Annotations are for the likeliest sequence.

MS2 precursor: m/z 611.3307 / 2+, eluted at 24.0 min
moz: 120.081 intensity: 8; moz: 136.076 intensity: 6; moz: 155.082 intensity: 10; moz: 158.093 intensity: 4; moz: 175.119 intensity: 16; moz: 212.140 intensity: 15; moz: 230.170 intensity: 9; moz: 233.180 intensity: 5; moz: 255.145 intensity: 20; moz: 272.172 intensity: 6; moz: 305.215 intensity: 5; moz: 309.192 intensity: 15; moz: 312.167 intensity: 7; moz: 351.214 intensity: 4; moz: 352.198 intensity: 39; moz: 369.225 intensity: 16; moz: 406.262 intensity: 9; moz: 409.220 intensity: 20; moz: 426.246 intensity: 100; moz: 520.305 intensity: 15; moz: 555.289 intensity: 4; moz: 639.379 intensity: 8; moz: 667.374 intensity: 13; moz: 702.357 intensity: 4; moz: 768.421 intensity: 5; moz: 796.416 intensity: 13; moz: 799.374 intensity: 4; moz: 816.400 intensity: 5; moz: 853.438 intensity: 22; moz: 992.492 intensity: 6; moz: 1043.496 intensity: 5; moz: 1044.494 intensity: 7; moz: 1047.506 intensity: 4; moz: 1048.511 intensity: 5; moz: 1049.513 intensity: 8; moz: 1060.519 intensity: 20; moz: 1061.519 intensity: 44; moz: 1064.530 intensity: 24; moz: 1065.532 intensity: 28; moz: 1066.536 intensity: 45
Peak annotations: 175.119 y1 +R, 272.172 y2 +P, 369.225 y3 +P, 426.246 y4 +G, 555.289 y5 +E, 702.357 y6 +F, 816.400 y7 +N, 406.262 b1 +[TMTpro]-T, 520.305 b2 +N, 667.374 b3 +F, 796.416 b4 +E, 853.438 b5 +G, 158.093 y1-NH3, 255.145 y2-NH3, 351.214 y3-H2O, 352.198 y3-NH3, 409.220 y4-NH3, 799.374 y7-NH3, 639.379 a3, 768.421 a4, 155.082 int GP, 120.081 Imm-F, 305.215 intact tag
Top hit: [TMTpro]-TNFEGPPR
Confidence: 99%
Alternative assignments: nothing close
Molecular formula: C48[13C]7H85N13[15N]2O16
Monoisotopic mass: 1220.6474 Da
Mass error: -0.5 ppm
Matched intensity: 58%
Bond coverage: 7 of 7
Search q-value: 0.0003
Protein's organism: Rattus norvegicus
Precursor neutral mass: 1220.647 Da

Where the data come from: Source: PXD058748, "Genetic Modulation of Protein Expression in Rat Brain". Source organism: Rattus norvegicus. Sample details: material: whole brain. Proteins were digested with trypsin. Instrument: Orbitrap Fusion; fragmentation: HCD.